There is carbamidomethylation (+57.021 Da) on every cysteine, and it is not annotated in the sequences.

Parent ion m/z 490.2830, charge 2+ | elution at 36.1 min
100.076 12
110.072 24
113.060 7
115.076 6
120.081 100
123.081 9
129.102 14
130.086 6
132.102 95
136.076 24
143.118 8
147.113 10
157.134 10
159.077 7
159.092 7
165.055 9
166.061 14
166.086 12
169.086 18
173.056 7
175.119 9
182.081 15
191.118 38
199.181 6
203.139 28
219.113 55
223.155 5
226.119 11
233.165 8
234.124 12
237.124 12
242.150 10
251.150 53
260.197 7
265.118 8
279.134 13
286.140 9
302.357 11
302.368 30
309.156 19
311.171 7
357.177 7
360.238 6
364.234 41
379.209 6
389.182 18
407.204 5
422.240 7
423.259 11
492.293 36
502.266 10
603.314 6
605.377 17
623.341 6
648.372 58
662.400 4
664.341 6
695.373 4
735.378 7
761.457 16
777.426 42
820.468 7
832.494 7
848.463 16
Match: IHIQLGDAL
Estimated probability: 99%
Monoisotopic mass: 978.5498 Da; Precursor error: +1.6 ppm; Explained intensity: 35%; Cleavages seen: 7 of 8; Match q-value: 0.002; Species: Legionella pneumophila; Neutral mass: 978.551 Da
Labelled peaks: [(132.102, "y1"), (251.150, "b2"), (777.426, "b7"), (364.234, "b3"), (492.293, "b4"), (203.139, "y2"), (110.072, "immonium H"), (605.377, "b5"), (848.463, "b8"), (286.140, "int LGD"), (820.468, "a8"), (357.177, "y4-H2O"), (379.209, "int HIQ"), (223.155, "a2"), (662.400, "b6")]

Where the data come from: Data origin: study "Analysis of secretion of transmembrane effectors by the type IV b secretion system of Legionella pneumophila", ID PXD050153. Sample origin: Legionella pneumophila. The digesting enzyme was trypsin. The peptide ions were fragmented by HCD; the mass spectrometer was Q Exactive.